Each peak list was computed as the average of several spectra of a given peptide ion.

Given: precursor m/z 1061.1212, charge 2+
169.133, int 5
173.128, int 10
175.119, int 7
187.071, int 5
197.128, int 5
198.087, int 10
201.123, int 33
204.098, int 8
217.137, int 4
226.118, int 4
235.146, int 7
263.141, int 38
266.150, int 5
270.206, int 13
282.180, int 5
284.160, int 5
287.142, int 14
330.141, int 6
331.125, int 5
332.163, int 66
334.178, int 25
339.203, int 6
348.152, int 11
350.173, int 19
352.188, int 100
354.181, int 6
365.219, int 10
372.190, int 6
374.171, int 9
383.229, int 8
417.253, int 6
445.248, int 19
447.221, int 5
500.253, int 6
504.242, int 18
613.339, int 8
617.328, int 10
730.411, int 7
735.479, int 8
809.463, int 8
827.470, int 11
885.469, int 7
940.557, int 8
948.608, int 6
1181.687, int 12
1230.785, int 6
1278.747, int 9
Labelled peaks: [(169.133, "int. PV-CO"), (173.128, "a2"), (187.071, "y2-NH3"), (197.128, "int. PV"), (201.123, "b2"), (204.098, "y2"), (266.150, "int. PVS-H2O"), (282.180, "int. PIA"), (284.160, "int. PVS"), (330.141, "y4-H2O"), (331.125, "y4-NH3"), (332.163, "b3"), (339.203, "int. PIAG"), (348.152, "y4"), (383.229, "int. PVSV"), (417.253, "a4"), (445.248, "b4"), (447.221, "y5"), (504.242, "y6"), (617.328, "y7"), (730.411, "y8"), (809.463, "b8-H2O"), (827.470, "b8"), (940.557, "b9"), (1181.687, "y13"), (1278.747, "b13")]
Match: SLMLPVSVLPIAGILLGVGSAN
Estimated confidence: 99%
Formula: C97H169N23O27S | Share of listed intensity explained: 49% | Backbone bonds with an ion: 12 of 21 | Protein: PTS system glucose-specific EIICB component (ptsG, P69786) | Organism: Escherichia coli

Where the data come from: The sample comes from Escherichia coli. Fragment ions were generated by HCD.